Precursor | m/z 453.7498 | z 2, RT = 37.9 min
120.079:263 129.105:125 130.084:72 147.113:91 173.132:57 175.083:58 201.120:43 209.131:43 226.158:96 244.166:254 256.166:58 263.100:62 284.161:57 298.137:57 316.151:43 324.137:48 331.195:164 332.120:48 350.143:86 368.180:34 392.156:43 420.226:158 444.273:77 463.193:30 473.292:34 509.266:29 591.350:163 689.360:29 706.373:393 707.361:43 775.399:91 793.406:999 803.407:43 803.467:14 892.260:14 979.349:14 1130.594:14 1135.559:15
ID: ISDFLSPK, probability 0.99
Chemical formula: C42H67N9O13 | Monoisotopic mass: 905.4858 Da | Matched intensity: 70% | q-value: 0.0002 | Observed mass: 905.485 Da
Ions assigned:
mz,ion
120.079,Imm-F
130.084,y1-NH3
147.113,y1
173.132,a2
201.120,b2
244.166,y2
263.100,DF internal
298.137,b3-H2O
316.151,b3
331.195,y3
591.350,y5
689.360,y6-NH3
706.373,y6
775.399,y7-H2O
793.406,y7

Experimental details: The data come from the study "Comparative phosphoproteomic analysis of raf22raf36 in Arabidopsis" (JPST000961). The sample was prepared from Arabidopsis thaliana. The digestion used trypsin. The instrument in this experiment was TripleTOF 5600.